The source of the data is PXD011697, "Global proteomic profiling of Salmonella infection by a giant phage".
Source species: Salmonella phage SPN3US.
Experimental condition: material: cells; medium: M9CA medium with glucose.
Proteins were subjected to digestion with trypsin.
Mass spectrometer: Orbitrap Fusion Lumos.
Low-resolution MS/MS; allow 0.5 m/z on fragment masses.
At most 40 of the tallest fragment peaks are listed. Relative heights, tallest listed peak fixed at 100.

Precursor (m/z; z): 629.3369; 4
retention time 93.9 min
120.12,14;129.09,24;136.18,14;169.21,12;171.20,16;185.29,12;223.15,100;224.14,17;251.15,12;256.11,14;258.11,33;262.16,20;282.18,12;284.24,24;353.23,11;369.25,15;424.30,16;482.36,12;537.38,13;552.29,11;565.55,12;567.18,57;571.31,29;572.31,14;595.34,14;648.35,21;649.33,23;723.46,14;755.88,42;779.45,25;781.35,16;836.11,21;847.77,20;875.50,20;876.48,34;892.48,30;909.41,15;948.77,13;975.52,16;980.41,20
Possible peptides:
- SYPGTLILISHDRDFLDPIVDK (prob. 0.90)
Modified residues: none | Formula: C115H180N28O35 | Calculated mass: 2513.3166 Da | Mass error: +0.8 ppm | Matched intensity: 39% | Bond coverage: 6 of 21 | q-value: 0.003
Peak annotations:
120.12,14 [Imm-F];129.09,24 [y(1)-H2O];136.18,14 [Imm-Y];169.21,12 [?];171.20,16 [?];185.29,12 [?];223.15,100 [a(2)];224.14,17 [?];251.15,12 [b(2)];256.11,14 [?];258.11,33 [?];262.16,20 [y(2)];282.18,12 [?];284.24,24 [?];353.23,11 [?];369.25,15 [?];424.30,16 [?];482.36,12 [?];537.38,13 [?];552.29,11 [?];565.55,12 [?];567.18,57 [?];571.31,29 [y(5)];572.31,14 [y(5) iso1];595.34,14 [y(15)+++];648.35,21 [?];649.33,23 [b(12)++];723.46,14 [?];755.88,42 [y(20)+++];779.45,25 [?];781.35,16 [y(7)-H2O];836.11,21 [?];847.77,20 [?];875.50,20 [?];876.48,34 [?];892.48,30 [?];909.41,15 [?];948.77,13 [y(16)++];975.52,16 [?];980.41,20 [?]